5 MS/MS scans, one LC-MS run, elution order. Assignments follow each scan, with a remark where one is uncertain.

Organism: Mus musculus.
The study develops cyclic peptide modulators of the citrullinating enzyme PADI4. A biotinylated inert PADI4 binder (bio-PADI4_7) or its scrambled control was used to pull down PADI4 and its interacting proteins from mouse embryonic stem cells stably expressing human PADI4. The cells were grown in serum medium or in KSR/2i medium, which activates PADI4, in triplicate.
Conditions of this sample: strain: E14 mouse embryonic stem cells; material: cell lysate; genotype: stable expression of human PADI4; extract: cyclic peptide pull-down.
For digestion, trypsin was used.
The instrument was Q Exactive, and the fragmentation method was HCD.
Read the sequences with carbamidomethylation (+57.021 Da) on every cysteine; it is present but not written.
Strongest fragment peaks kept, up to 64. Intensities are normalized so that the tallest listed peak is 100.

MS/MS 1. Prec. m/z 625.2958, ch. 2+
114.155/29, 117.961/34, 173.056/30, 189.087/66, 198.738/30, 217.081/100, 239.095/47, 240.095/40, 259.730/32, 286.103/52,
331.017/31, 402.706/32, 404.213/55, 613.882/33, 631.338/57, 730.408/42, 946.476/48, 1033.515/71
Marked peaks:
a_2: 189.087
b_2: 217.081
b_3-H2O: 286.103
y_4: 404.213
y_6: 631.338
y_7: 730.408
y_9: 946.476
y_10: 1033.515
Proposed peptides:
- TDSSEVVQAGEK (90%)
Precursor mass error: -5.1 ppm
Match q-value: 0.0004
Order not fixed by the main ion series: T1-D2, S4-E5, V7-Q8, A9-K12

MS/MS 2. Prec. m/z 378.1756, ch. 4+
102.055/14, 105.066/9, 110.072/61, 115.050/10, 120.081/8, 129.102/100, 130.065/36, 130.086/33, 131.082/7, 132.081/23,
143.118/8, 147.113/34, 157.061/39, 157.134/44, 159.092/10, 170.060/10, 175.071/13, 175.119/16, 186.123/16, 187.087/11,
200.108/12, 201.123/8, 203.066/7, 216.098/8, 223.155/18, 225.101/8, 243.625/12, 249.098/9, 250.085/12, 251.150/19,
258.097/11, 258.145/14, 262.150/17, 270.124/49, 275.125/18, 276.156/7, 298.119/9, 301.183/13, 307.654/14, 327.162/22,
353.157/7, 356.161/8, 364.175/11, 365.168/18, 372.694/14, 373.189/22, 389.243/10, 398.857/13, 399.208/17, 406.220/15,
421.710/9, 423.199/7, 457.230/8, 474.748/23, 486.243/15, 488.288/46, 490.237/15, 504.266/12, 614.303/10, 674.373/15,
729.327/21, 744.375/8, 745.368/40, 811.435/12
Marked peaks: none made
Proposed peptides: unidentified

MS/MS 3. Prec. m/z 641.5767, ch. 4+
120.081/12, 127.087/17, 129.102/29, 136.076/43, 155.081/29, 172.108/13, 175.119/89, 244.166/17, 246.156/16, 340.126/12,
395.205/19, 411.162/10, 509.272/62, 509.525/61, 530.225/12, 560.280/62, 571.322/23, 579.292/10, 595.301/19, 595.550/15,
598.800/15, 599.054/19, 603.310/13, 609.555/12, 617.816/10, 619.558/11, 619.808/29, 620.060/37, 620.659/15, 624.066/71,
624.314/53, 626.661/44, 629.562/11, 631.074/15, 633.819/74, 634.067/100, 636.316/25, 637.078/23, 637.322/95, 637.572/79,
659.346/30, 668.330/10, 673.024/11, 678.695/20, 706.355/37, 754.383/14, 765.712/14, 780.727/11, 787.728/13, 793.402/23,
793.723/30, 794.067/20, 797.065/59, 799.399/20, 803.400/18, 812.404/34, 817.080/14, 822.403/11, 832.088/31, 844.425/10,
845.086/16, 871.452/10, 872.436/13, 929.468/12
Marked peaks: none made
Proposed peptides: unassigned

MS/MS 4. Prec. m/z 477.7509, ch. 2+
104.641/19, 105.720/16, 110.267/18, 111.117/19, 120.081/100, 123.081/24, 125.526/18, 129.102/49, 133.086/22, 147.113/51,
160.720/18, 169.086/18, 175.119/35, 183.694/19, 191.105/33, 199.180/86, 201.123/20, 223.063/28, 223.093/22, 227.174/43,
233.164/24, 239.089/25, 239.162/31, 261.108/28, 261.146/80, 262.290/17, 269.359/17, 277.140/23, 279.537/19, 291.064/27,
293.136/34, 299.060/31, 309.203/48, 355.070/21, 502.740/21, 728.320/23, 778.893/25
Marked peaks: none made
Proposed peptides: no confident match

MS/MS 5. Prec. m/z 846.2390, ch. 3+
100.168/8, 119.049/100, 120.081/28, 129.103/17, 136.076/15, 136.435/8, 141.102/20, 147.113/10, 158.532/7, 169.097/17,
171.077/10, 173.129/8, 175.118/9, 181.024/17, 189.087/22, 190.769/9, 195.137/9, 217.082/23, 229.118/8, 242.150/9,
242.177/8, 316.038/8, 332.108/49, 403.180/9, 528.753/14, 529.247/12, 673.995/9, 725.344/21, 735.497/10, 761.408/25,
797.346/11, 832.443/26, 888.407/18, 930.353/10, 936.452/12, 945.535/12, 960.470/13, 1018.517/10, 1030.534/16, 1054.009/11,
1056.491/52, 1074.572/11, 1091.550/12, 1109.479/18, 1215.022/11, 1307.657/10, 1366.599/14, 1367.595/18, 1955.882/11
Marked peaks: none made
Proposed peptides: none found